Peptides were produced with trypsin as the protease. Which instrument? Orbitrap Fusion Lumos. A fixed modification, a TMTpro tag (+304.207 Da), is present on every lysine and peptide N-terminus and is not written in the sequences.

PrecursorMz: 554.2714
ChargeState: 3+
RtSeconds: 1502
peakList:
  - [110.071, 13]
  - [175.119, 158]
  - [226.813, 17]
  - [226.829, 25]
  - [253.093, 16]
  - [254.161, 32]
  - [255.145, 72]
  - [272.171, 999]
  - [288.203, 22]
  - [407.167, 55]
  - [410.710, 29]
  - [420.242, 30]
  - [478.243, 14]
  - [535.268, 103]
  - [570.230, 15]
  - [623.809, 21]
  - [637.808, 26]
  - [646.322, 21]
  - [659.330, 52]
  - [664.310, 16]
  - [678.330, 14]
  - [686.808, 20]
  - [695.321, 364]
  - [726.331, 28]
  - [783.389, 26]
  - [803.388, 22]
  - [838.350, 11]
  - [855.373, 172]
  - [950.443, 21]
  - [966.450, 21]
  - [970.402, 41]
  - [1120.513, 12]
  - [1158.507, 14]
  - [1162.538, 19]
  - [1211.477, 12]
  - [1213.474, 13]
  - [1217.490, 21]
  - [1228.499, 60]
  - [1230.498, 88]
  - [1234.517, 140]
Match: DDERYPGHDPR - 99%
Modifications: only the fixed ones; Chemical formula: C64[13C]7H106N20[15N]2O24; Theoretical neutral mass: 1659.7926 Da; Matched intensity: 70%; Cleavages seen: 8 of 10; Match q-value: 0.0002; Residues whose order the peaks leave open: P6-H8
Marked peaks: 110.071 is imm H, 175.119 is y1+, 253.093 is int. HD, 254.161 is y2-H2O+, 255.145 is y2-NH3+, 272.171 is y2+, 407.167 is int. PGHD, 410.710 is b4++, 420.242 is b1+, 535.268 is b2+, 637.808 is b8++, 664.310 is b3+, 678.330 is y6+, 686.808 is b9-NH3++, 695.321 is b9++, 803.388 is b4-NH3+, 966.450 is b5-NH3+, 1120.513 is b7-NH3+